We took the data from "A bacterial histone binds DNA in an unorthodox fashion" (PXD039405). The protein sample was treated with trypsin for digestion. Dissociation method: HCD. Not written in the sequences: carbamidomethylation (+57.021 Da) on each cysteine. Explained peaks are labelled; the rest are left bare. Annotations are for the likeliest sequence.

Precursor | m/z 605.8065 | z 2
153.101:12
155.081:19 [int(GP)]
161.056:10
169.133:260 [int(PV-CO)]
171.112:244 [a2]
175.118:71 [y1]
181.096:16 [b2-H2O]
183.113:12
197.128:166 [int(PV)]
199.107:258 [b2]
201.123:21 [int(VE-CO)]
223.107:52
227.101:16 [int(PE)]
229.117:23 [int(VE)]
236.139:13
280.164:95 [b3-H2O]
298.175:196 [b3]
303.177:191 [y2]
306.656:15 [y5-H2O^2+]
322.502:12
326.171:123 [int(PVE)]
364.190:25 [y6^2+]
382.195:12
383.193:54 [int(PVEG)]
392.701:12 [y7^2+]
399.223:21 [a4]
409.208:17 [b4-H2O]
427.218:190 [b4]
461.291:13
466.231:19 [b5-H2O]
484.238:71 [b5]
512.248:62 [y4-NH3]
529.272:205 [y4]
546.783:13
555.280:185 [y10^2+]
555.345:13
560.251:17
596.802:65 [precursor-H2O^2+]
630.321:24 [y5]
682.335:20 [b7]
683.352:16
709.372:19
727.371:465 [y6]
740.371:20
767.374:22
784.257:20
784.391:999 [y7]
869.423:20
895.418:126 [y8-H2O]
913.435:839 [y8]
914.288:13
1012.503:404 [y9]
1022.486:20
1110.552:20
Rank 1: TPVEGPTPEQR
Confidence in the match: confident
Modifications: none
Monoisotopic mass: 1209.5990 Da
Precursor error: -0.4 ppm
Backbone bonds with an ion: 9 of 10
Protein: Multifunctional fusion protein (rsfS, Q6MGS6)
Organism: Bdellovibrio bacteriovorus
Stretches of unproven order: P8-E9